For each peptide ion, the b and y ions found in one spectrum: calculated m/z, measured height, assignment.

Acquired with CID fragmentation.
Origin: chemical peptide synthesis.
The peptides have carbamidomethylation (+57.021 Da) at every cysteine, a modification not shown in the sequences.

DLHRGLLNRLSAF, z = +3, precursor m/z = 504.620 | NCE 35
x=467.279 y=100 = y8^2; x=673.886 y=93 = b12^2; x=642.370 y=80 = y11^2; x=698.912 y=49 = y12^2; x=638.368 y=43 = b11^2; x=692.384 y=38 = b6; x=495.790 y=31 = y9^2; x=538.310 y=25 = b9^2
x=573.841 y=25 = y10^2; x=346.696 y=23 = b6^2; x=594.852 y=23 = b10^2; x=403.238 y=21 = b7^2; x=460.259 y=21 = b8^2; x=707.383 y=21 = y6; x=437.239 y=20 = y4; x=820.468 y=18 = y7
x=166.086 y=16 = y1; x=229.118 y=8 = b2; x=410.737 y=8 = y7^2; x=579.300 y=8 = b5; x=237.123 y=7 = y2; x=290.154 y=7 = b5^2; x=183.592 y=5 = b3^2; x=324.155 y=5 = y3
x=366.177 y=5 = b3; x=261.643 y=3 = b4^2; x=522.278 y=3 = b4; x=593.341 y=3 = y5; x=354.195 y=2 = y6^2

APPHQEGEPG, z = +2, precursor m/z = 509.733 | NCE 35
x=846.374 y=100 = b8; x=173.092 y=33 = y2; x=474.215 y=12 = y9^2; x=850.369 y=10 = y8; x=472.217 y=8 = b9^2; x=423.691 y=5 = b8^2; x=660.310 y=5 = b6; x=488.199 y=4 = y5
x=531.267 y=4 = b5; x=403.209 y=3 = b4; x=169.097 y=2 = b2; x=616.257 y=2 = y6; x=717.331 y=2 = b7

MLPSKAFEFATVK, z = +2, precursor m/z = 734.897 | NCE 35
x=612.835 y=100 = y11^2; x=912.483 y=12 = y8; x=1224.662 y=9 = y11; x=841.445 y=6 = y7; x=565.334 y=4 = y5; x=520.792 y=3 = y9^2; x=669.377 y=3 = y12^2; x=694.377 y=3 = y6
x=564.308 y=2 = y10^2; x=628.349 y=2 = b6; x=1040.578 y=2 = y9; x=1127.609 y=2 = y10; x=904.460 y=1 = b8

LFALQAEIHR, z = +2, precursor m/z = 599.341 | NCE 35
x=753.400 y=100 = y6; x=625.342 y=92 = y5; x=469.264 y=71 = y8^2; x=332.197 y=63 = b3; x=937.521 y=58 = y8; x=866.484 y=45 = y7; x=542.799 y=43 = y9^2; x=261.160 y=40 = b2
x=554.305 y=40 = y4; x=425.262 y=31 = y3; x=312.178 y=28 = y2; x=1023.562 y=21 = b9; x=573.340 y=15 = b5; x=433.746 y=14 = y7^2; x=445.281 y=12 = b4; x=773.419 y=12 = b7
x=313.174 y=7 = y5^2; x=644.377 y=7 = b6; x=886.503 y=7 = b8; x=175.119 y=6 = y1; x=377.204 y=5 = y6^2; x=512.285 y=5 = b9^2

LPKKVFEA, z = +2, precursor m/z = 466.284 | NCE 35
x=409.742 y=100 = y7^2; x=421.760 y=24 = b7^2; x=361.216 y=18 = y6^2; x=721.424 y=15 = y6; x=818.477 y=11 = y7; x=593.329 y=6 = y5; x=713.471 y=6 = b6; x=211.144 y=5 = b2
x=566.402 y=4 = b5; x=366.166 y=3 = y3; x=219.098 y=2 = y2; x=339.239 y=2 = b3; x=357.239 y=1 = b6^2

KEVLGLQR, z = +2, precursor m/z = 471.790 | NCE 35
x=814.478 y=100 = y7; x=685.436 y=84 = y6; x=586.367 y=52 = y5; x=258.145 y=10 = b2; x=357.213 y=10 = b3; x=175.119 y=7 = y1; x=416.262 y=6 = y3; x=303.178 y=5 = y2
x=768.461 y=4 = b7; x=640.403 y=3 = b6; x=527.319 y=2 = b5

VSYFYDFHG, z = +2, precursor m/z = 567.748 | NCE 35
x=475.194 y=100 = y4; x=948.389 y=83 = y7; x=785.325 y=68 = y6; x=638.257 y=67 = y5; x=497.239 y=18 = b4; x=1035.421 y=16 = y8; x=187.108 y=12 = b2; x=360.167 y=10 = y3
x=518.214 y=9 = y8^2; x=530.232 y=9 = b8^2; x=350.171 y=7 = b3; x=775.330 y=7 = b6; x=660.303 y=6 = b5; x=213.098 y=2 = y2; x=922.398 y=2 = b7; x=393.166 y=1 = y6^2

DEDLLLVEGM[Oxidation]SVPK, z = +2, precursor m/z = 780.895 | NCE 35
x=1317.624 y=100 = b12; x=763.365 y=97 = y7; x=862.434 y=77 = y8; x=634.323 y=71 = y6; x=975.518 y=67 = y9; x=244.166 y=61 = y2; x=699.356 y=57 = b6; x=927.467 y=48 = b8
x=798.424 y=38 = b7; x=586.272 y=35 = b5; x=1218.556 y=30 = b11; x=1131.524 y=23 = b10; x=343.234 y=19 = y3; x=1088.602 y=19 = y10; x=430.266 y=14 = y4; x=360.104 y=13 = b3
x=473.188 y=13 = b4; x=984.488 y=10 = b9; x=577.301 y=9 = y5; x=245.077 y=6 = b2; x=658.860 y=3 = y12^2; x=723.381 y=3 = y13^2; x=1201.686 y=3 = y11; x=1414.677 y=3 = b13
x=1316.713 y=1 = y12

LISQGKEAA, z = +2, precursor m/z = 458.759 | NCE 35
x=690.342 y=100 = y7; x=227.175 y=31 = b2; x=414.235 y=30 = b8^2; x=345.674 y=12 = y7^2; x=475.251 y=11 = y5; x=827.462 y=7 = b8; x=603.310 y=6 = y6; x=314.207 y=5 = b3
x=442.266 y=5 = b4; x=402.217 y=4 = y8^2; x=756.425 y=3 = b7; x=161.092 y=2 = y2; x=627.382 y=2 = b6; x=803.426 y=1 = y8

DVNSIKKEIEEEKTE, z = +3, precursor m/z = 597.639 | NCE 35
x=788.907 y=100 = y13^2; x=771.904 y=96 = b13^2; x=822.428 y=44 = b14^2; x=731.885 y=39 = y12^2; x=764.331 y=30 = y6; x=688.369 y=25 = y11^2; x=578.814 y=24 = b10^2; x=631.827 y=24 = y10^2
x=635.288 y=18 = y5; x=506.246 y=15 = y4; x=514.293 y=13 = b9^2; x=567.780 y=12 = y9^2; x=249.108 y=10 = y2; x=215.103 y=9 = b2; x=877.415 y=8 = y7; x=457.751 y=7 = b8^2
x=503.732 y=7 = y8^2; x=707.857 y=7 = b12^2; x=785.452 y=7 = b7; x=1006.458 y=7 = y8; x=377.203 y=6 = y3; x=329.146 y=5 = b3; x=416.178 y=5 = b4; x=643.335 y=5 = b11^2
x=914.494 y=5 = b8; x=439.211 y=4 = y7^2; x=529.262 y=3 = b5; x=657.357 y=2 = b6; x=1027.578 y=2 = b9; x=1134.552 y=2 = y9; x=393.229 y=1 = b7^2; x=838.441 y=1 = y14^2